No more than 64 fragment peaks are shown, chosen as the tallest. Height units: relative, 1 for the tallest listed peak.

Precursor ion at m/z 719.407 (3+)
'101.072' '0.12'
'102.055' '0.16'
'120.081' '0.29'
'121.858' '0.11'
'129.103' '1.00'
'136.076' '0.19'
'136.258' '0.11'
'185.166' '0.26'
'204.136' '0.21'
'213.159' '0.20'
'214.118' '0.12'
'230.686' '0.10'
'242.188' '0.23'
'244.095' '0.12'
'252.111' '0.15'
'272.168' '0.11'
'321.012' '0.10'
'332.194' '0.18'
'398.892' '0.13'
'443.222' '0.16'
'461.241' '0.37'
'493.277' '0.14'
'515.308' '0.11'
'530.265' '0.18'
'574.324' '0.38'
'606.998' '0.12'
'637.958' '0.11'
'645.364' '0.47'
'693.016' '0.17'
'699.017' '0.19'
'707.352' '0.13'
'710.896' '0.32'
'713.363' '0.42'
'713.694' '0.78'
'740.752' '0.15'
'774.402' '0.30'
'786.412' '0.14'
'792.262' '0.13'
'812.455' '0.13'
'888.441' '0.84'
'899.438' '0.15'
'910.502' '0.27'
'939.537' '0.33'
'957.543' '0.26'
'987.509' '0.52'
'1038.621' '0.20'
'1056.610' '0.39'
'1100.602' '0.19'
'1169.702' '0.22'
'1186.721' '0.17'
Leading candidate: LKPFVADVSVIVNEAIEQGK, probability 99%
Modifications: none
Formula: C98H162N24O30
Monoisotopic mass: 2155.1889 Da
Bonds covered: 12 of 19
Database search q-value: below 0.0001
Protein: Adenylosuccinate synthetase (purA, A0A1M6D4E7)
Position in protein: 196-215
Neutral mass: 2155.199 Da
Explained peaks: 204.136 -> y2 | 332.194 -> y3 | 461.241 -> y4 | 574.324 -> y5 | 645.364 -> y6 | 774.402 -> y7 | 888.441 -> y8 | 987.509 -> y9 | 1100.602 -> y10 | 786.412 -> y15(2+) | 242.188 -> b2 | 957.543 -> b9 | 1056.610 -> b10 | 1169.702 -> b11 | 129.103 -> y1-18 | 443.222 -> y4-18 | 939.537 -> b9-18 | 1038.621 -> b10-18 | 185.166 -> int VI-28 | 213.159 -> int VI | 214.118 -> int VN | 244.095 -> int NE | 530.265 -> int PFVAD | 101.072 -> Imm-Q | 102.055 -> Imm-E | 120.081 -> Imm-F

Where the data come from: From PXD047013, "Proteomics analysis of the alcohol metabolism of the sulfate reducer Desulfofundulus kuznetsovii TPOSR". Species: Desulfofundulus sp. TPOSR. The sample: strain: TPOSR (DSM 110707); genome: GCF_011393055.1; material: cells; treatment: lactate (20 mM) as electron donor; time: mid-exponential phase. For digestion, trypsin was used. How were the spectra acquired? On Orbitrap Exploris 480, using HCD.